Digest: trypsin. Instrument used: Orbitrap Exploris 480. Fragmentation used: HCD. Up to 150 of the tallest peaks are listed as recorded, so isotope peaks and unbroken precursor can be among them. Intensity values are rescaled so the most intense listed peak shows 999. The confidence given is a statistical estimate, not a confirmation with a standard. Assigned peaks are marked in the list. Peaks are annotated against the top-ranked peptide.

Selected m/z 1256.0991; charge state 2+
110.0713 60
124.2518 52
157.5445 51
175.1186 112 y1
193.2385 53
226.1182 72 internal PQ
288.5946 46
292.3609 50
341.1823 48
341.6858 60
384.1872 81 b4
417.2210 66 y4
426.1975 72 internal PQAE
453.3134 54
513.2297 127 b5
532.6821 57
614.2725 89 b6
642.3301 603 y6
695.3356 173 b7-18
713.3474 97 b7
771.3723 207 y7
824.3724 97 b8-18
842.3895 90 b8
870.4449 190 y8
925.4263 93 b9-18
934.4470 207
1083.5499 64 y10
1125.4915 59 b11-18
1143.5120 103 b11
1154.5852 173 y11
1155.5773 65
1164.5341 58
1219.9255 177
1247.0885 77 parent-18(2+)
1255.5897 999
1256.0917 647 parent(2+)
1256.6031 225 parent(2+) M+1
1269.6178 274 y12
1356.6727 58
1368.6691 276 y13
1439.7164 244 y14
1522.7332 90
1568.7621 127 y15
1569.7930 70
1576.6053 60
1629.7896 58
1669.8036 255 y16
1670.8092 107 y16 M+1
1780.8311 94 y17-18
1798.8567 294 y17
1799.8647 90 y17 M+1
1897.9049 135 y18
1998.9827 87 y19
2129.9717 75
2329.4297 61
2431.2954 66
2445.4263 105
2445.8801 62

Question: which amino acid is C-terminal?
The residue is arginine (R).

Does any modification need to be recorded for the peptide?
Nope.

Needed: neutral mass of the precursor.
In daltons, 2510.184, from (m/z − 1.00728) × 2.

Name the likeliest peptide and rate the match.
1. SPQAETVETEAVDANVVEPQQGGR (prob. 99%)

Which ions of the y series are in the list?
y1, y4, y6, y7, y8, y10, y11, y12, y13, y14, y15, y16, y17, y18 and y19.